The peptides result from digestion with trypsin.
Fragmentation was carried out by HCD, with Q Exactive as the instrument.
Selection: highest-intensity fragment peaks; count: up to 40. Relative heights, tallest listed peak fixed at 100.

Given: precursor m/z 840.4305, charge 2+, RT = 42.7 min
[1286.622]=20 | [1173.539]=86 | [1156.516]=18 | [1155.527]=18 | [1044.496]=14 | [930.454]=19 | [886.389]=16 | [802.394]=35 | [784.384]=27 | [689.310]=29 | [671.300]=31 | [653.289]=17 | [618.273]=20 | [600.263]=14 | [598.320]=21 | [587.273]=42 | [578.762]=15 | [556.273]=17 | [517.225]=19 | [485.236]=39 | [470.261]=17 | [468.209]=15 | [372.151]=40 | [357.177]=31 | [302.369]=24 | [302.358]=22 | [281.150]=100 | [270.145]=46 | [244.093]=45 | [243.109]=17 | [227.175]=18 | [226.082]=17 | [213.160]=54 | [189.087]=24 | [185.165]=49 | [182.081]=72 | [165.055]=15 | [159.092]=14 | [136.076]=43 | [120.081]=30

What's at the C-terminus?
Y (tyrosine).

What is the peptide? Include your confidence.
STVNDTAIQNEILVY (confidence 99%)

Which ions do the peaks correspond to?
| m/z | ion |
|---|---|
| 136.076 | imm. Y |
| 182.081 | y(1) |
| 185.165 | internal LV-CO |
| 189.087 | b(2) |
| 213.160 | internal LV |
| 226.082 | internal NE-H2O |
| 227.175 | internal IL |
| 243.109 | internal QN |
| 244.093 | internal NE |
| 270.145 | b(3)-H2O |
| 281.150 | y(2) |
| 357.177 | internal NEI |
| 372.151 | internal QNE |
| 470.261 | internal NEIL |
| 485.236 | internal IQNE |
| 517.225 | b(5) |
| 600.263 | b(6)-H2O |
| 618.273 | b(6) |
| 671.300 | b(7)-H2O |
| 689.310 | b(7) |
| 784.384 | b(8)-H2O |
| 802.394 | b(8) |
| 930.454 | b(9) |
| 1044.496 | b(10) |
| 1155.527 | b(11)-H2O |
| 1156.516 | b(11)-NH3 |
| 1173.539 | b(11) |
| 1286.622 | b(12) |

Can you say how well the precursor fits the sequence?
A theoretical m/z of 840.4280 puts the error at +3.0 ppm.

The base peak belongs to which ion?
It is y(2) at m/z 281.150: the last 2 residues (VY), charge 1+.